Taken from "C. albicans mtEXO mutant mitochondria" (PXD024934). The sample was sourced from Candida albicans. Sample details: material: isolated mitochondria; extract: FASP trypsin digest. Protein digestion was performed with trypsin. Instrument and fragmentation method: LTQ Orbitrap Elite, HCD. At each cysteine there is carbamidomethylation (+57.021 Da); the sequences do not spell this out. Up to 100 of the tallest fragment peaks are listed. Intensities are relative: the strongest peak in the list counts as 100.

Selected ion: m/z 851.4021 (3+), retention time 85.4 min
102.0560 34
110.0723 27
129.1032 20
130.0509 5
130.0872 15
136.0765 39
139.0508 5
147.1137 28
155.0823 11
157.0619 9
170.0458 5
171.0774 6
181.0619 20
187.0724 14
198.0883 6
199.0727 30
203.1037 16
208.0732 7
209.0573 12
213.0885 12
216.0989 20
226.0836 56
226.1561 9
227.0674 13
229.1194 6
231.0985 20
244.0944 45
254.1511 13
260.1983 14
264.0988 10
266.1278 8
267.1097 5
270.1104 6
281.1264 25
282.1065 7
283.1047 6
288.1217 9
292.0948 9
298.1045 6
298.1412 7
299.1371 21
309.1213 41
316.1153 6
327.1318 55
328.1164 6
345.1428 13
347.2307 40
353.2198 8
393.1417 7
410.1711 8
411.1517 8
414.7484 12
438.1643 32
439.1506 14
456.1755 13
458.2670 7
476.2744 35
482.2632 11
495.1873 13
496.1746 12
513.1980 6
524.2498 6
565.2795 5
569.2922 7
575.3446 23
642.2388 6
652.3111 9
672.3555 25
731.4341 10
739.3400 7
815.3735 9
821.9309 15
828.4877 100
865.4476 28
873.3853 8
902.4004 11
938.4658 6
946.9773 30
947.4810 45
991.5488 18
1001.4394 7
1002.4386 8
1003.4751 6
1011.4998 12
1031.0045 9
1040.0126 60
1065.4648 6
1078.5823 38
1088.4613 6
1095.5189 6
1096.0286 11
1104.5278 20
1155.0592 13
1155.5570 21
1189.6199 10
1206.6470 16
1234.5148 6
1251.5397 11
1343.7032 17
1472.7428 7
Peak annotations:
* 147.1137 = y1 +K
* 260.1983 = y2 +L
* 347.2307 = y3 +S
* 476.2744 = y4 +E
* 575.3446 = y5 +V
* 731.4341 = y7 +GV
* 828.4877 = y8 +P
* 414.7484 = y8(2+)
* 991.5488 = y9 +Y
* 1078.5823 = y10 +S
* 1206.6470 = y11 +Q
* 1343.7032 = y12 +H
* 672.3555 = y12(2+)
* 1472.7428 = y13 +E
* 821.9309 = y15(2+) +GL
* 865.4476 = y16(2+) +S
* 946.9773 = y17(2+) +Y
* 1011.4998 = y18(2+) +E
* 1040.0126 = y19(2+) +G
* 1104.5278 = y20(2+) +E
* 1155.0592 = y21(2+) +T
* 244.0944 = b2 +EN
* 345.1428 = b3 +T
* 129.1032 = y1-H2O
* 130.0872 = y1-NH3
* 458.2670 = y4-H2O
* 1189.6199 = y11-NH3
* 938.4658 = y17-NH3(2+)
* 1031.0045 = y19-H2O(2+)
* 1095.5189 = y20-H2O(2+)
* 1096.0286 = y20-NH3(2+)
* 226.0836 = b2-H2O
* 227.0674 = b2-NH3
* 327.1318 = b3-H2O
* 328.1164 = b3-NH3
* 456.1755 = b4-H2O
* 513.1980 = b5-H2O
* 642.2388 = b6-H2O
* 102.0560 = a1
* 216.0989 = a2
* 155.0823 = internal PG
* 187.0724 = internal EG
* 203.1037 = internal TE-CO
* 213.0885 = internal TE-H2O
* 229.1194 = internal VE
* 231.0985 = internal TE
* 254.1511 = internal PGV
* 266.1278 = internal HQ
* 267.1097 = internal EH
* 270.1104 = internal TEG-H2O
* 288.1217 = internal TEG
* 298.1045 = internal EGE-H2O
* 316.1153 = internal EGE
* 353.2198 = internal PGVV
* 482.2632 = internal PGVVE
* 569.2922 = internal PGVVES
* 110.0723 = H immonium
* 136.0765 = Y immonium
* 947.4810 = y17(2+) isotope
* 1155.5570 = y21(2+) isotope
Potential peptides:
1) ENTEGEYSGLEHQSYPGVVESLK, very strong
Error: +5.1 ppm
Matched intensity: 73%
Organism: Candida albicans